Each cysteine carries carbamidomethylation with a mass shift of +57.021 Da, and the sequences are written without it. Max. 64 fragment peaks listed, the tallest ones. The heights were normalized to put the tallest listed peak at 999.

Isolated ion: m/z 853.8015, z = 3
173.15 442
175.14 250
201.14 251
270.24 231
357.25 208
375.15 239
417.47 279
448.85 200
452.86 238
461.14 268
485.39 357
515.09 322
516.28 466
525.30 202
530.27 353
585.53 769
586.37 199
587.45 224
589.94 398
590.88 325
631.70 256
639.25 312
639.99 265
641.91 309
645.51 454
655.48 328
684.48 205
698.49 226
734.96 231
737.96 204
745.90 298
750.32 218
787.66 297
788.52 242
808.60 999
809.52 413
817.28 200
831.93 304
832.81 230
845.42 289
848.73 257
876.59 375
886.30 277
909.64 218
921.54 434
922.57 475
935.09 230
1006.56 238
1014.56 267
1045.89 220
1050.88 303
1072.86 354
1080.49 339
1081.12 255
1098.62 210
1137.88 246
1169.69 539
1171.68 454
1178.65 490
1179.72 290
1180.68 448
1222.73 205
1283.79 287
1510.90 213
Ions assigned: 173.15 a(2), 175.14 y(1), 201.14 b(2), 270.24 b(3)-H2O, 417.47 y(3), 485.39 b(9)++, 515.09 b(5), 525.30 y(8)++ or y(13)-H2O+++, 530.27 y(4), 585.53 b(11)++, 589.94 y(9)++, 641.91 b(12)++, 645.51 y(5), 808.60 y(6), 809.52 y(6) isotope, 876.59 b(16)++, 921.54 y(7), 1006.56 b(18)-H2O++, 1080.49 y(18)++, 1098.62 b(10), 1169.69 b(11), 1178.65 y(9), 1179.72 y(9) isotope, 1510.90 b(14)
Shortlist:
1. SLSLNANRIEALVEQLYDINKR, 99%
Calculated monoisotopic mass: 2558.3816 Da
Mass error: +0.4 ppm
Share of listed intensity explained: 46%
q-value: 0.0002
Source protein: RNA polymerase sigma factor RpoD (rpoD, A0A2N9AYB8)
Protein's organism: Methylorubrum extorquens
Precursor neutral mass: 2558.383 Da

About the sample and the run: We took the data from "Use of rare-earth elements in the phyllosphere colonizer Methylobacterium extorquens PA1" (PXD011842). The sample under study is from Methylorubrum extorquens PA1. Proteins were subjected to digestion with trypsin. The mass spectrometer used was Orbitrap Fusion, with HCD as the fragmentation method. Fragment m/z values are accurate only to about 0.5.